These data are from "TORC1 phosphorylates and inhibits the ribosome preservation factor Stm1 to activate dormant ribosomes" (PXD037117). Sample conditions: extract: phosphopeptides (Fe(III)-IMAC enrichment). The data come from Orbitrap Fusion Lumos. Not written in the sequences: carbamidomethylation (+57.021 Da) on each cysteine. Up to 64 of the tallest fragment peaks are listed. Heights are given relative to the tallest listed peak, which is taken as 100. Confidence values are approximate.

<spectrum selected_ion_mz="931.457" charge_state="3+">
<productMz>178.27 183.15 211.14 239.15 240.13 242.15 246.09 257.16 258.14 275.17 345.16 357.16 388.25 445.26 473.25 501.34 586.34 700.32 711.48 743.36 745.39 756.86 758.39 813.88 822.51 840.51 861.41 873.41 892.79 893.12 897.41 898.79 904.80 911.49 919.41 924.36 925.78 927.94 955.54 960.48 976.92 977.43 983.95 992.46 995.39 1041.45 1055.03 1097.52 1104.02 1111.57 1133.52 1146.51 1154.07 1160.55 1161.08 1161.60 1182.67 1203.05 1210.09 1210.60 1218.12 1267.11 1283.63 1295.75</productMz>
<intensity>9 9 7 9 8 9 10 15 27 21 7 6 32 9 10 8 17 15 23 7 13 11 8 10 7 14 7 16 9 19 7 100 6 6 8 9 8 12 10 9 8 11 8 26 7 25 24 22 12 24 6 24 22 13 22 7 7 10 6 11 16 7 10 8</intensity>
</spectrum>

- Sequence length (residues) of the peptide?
  Residue count: 24.

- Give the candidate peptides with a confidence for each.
  KMNVLGDDDREGS(ph)INLDEPLIIQK, 0.99

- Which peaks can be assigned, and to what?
  int PL-CO = 183.15; int PL = 211.14; int IQ = 242.15; int MN = 246.09; y_2-H2O = 257.16; y_2-NH3 = 258.14; y_2 = 275.17; int MNV = 345.16; b_3-NH3 = 357.16; y_3 = 388.25; a_4 = 445.26; b_4 = 473.25; y_4 = 501.34; b_5 = 586.34; b_13-H3PO4^2 = 700.32; y_6 = 711.48; b_14-H3PO4^2 = 756.86; b_7 = 758.39; b_15-H3PO4^2 = 813.88; y_7-H2O = 822.51; y_7 = 840.51; b_8 = 873.41; p-H3PO4^3 = 898.79; y_16-H3PO4^2 = 911.49; b_16^2 = 919.41; p-NH3^3 = 925.78; b_17-H3PO4^2 = 927.94; y_8 = 955.54; y_16^2 = 960.48; b_17^2 = 976.92; b_17^2 iso1 = 977.43; b_18-H3PO4^2 = 992.46; b_18^2 = 1041.45; y_19-H3PO4^2 = 1055.03; b_20-H3PO4^2 = 1097.52; y_19^2 = 1104.02; y_20-H3PO4^2 = 1111.57; b_20^2 = 1146.51; b_21-H3PO4^2 = 1154.07; y_20^2 = 1160.55; y_10 = 1182.67; b_21^2 = 1203.05; y_21^2 = 1210.09; b_22-H3PO4^2 = 1210.60; y_22-H3PO4^2 = 1218.12; y_22^2 = 1267.11; y_23-H3PO4^2 = 1283.63; y_11 = 1295.75

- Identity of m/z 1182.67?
  The peak at m/z 1182.67 belongs to y_10, i.e. the last 10 residues (NLDEPLIIQK), charge 1+.

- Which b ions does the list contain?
  b4, b5, b7, b8, b16, b17, b18, b20 and b21.

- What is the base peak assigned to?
  The annotation at m/z 898.79 is p-H3PO4^3, which stands for the whole peptide after loss of phosphoric acid.